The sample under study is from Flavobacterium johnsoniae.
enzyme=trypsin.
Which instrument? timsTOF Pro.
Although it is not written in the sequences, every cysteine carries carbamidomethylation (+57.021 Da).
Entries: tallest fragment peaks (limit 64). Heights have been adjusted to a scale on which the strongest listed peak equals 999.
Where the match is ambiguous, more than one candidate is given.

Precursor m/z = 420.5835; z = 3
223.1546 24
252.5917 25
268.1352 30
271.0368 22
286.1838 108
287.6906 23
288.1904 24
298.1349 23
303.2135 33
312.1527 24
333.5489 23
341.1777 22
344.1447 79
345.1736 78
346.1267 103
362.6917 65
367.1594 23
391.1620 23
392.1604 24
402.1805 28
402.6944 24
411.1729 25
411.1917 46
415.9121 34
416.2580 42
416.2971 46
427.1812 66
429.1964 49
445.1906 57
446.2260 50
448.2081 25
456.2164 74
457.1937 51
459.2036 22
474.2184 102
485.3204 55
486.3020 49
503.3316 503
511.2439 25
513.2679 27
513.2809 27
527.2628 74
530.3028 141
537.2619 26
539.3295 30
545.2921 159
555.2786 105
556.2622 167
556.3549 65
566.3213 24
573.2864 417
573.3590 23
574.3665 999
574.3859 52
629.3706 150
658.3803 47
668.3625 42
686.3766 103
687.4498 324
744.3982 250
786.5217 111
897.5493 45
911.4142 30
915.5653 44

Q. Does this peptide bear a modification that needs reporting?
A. No, there is none to report.

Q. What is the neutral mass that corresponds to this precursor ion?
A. M = (m/z − 1.00728) × 3 = 1258.729 Da.

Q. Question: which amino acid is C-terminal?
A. Arginine, symbol R.

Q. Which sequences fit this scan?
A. KTDEVIASLKR
Confidence in the match: very high

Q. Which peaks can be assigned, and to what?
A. 286.18: y2-NH3, 287.69: y5++, 303.21: y2, 344.14: internal DEV, 345.17: b3, 346.13: internal TDE, 416.30: y3, 445.19: internal TDEV, 446.23: a4, 457.19: b4-NH3, 474.22: b4, 485.32: y4-H2O, 486.30: y4-NH3, 503.33: y4, 545.29: a5, 555.28: b5-H2O, 556.26: b5-NH3, 556.35: y5-H2O, 566.32: y10++, 573.29: b5, 574.37: y5, 658.38: a6, 668.36: b6-H2O, 686.38: b6, 687.45: y6, 786.52: y7, 897.55: y8-H2O, 915.57: y8

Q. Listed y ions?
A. y2, y3, y4, y5, y6, y7, y8 and y10.

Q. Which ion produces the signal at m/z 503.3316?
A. The ion y4 gives the peak at m/z 503.3316; it corresponds to the last 4 residues (SLKR), charge 1+.

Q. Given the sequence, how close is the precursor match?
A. Expected m/z 420.5821; deviation +3.3 ppm.

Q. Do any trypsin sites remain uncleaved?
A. 2, located after K1 and K10.